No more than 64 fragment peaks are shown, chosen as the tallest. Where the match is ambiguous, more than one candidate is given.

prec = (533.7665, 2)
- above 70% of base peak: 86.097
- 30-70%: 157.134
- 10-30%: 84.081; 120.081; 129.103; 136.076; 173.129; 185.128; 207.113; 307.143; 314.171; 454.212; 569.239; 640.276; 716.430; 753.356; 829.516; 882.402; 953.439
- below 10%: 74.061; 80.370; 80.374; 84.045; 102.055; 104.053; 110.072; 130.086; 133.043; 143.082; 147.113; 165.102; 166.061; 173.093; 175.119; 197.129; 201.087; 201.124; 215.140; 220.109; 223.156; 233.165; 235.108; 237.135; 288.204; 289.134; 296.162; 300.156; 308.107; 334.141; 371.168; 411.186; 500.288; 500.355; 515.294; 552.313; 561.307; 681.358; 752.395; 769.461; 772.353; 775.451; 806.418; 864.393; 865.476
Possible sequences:
#1 LAELADFC[Carbamidomethyl]K (prob. 0.99)
Elemental formula: C47H75N11O15S
Error: +1.8 ppm
Bonds covered: 8 of 8
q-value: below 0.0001
Source protein: ABC transporter substrate-binding protein (FUT82_09415, A0A0B7GXI0)
Ions assigned: immonium E-H2O 84.045; immonium K-NH3 84.081; immonium L/I 86.097; immonium E 102.055; immonium F 120.081; y1-H2O 129.103; y1-NH3 130.086; immonium C(cam) 133.043; y1 147.113; a2 157.134; b2 185.128; y2-H2O 289.134; b3-H2O 296.162; internal-LAD 300.156; y2 307.143; internal-FC[Carbamidomethyl] 308.107; b3 314.171; internal-ADF 334.141; y3 454.212; y4 569.239; y5 640.276; y6 753.356; y7-H2O 864.393; y7 882.402; y8 953.439
Likely also present: EAIAEYLTR [z=2] - y1 175.119; b2 201.087; y4 552.313; y5 681.358; y6 752.395; y7 865.476

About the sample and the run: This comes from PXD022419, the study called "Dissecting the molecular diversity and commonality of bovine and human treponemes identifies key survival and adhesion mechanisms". Conditions of this sample: organism: Treponema phagedenis; material: cell pellet. Protein digestion was performed with trypsin. Spectra from Q Exactive.